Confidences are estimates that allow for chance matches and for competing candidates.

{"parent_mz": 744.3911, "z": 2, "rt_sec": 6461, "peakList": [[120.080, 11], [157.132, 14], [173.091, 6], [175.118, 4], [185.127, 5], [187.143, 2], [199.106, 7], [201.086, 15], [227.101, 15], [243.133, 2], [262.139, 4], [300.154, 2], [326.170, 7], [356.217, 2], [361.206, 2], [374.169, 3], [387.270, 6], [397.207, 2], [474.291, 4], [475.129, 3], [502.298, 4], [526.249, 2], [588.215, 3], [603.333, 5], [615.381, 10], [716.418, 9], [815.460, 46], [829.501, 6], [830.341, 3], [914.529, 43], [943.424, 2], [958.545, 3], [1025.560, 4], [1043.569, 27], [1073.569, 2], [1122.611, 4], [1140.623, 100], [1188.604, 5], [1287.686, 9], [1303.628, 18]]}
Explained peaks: y1 +R = 175.118 | y3 +LV = 387.270 | y4 +D = 502.298 | y5 +L = 615.381 | y7 +AE = 815.460 | y8 +V = 914.529 | y9 +E = 1043.569 | y10 +P = 1140.623 | y11 +F = 1287.686 | b2 +AE = 201.086 | y9-H2O = 1025.560 | y10-H2O = 1122.611 | a2 = 173.091 | int(PE-CO) = 199.106 | int(PE) = 227.101 | int(EL) = 243.133 | int(PEV) = 326.170 | int(EFP) = 374.169 | int(PEVA) = 397.207 | int(PEVAE) = 526.249 | immonium F = 120.080
Best hit: AEFPEVAELDLVR
Match confidence: 99%
Elemental formula: C67H106N16O22
Calculated mass: 1486.7668 Da
Source protein: Probable glycine dehydrogenase (decarboxylating) subunit 2 (gcvPB, P64219)
Precursor neutral mass: 1486.768 Da
Order taken from the database: A1-E2, A7-E8, L11-V12
Probably mixed in: ALDDDEIIELVDK [z=2] - b2 = 185.127 | y2 = 262.139 | b3 = 300.154 | y3 = 361.206 | y4 = 474.291 | y5 = 603.333 | y6 = 716.418 | y7 = 829.501 | y8 = 958.545 | y9 = 1073.569 | y11 = 1303.628

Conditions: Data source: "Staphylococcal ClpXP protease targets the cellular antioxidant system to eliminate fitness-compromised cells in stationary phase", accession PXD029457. Organism(s): Staphylococcus aureus. The sample was digested using trypsin. Instrument | Orbitrap Fusion Lumos.